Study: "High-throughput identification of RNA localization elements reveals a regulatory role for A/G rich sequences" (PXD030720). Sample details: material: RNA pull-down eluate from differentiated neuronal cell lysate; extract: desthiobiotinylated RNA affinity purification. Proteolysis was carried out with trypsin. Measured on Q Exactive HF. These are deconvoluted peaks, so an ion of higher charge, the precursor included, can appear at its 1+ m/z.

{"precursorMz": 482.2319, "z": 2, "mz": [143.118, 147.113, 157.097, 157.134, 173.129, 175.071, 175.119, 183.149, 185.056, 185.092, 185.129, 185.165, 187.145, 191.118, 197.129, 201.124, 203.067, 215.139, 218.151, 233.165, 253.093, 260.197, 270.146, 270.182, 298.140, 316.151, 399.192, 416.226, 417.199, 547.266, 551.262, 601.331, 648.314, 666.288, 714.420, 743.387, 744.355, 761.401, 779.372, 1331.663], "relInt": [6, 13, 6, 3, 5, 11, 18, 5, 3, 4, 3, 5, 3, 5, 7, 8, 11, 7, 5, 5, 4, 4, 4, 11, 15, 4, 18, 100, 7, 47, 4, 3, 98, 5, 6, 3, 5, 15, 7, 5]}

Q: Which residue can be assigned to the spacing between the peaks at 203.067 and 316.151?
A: The gap is 113.084, which matches leucine or isoleucine (L/I), residue mass 113.084.

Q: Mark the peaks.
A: y1 175.119, y4 416.226, y5 547.266, y6 648.314, y7 761.401, b2 203.067, b3 316.151, b4 417.199, y7-H2O 743.387, b2-H2O 185.056, b3-H2O 298.140, b4-H2O 399.192, a2 175.071, int SL-CO 173.129, int LT-CO 187.145, int LT-H2O 197.129, int SL 201.124, int LT 215.139

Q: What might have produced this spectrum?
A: DSLTMPGSR [secure, 99%]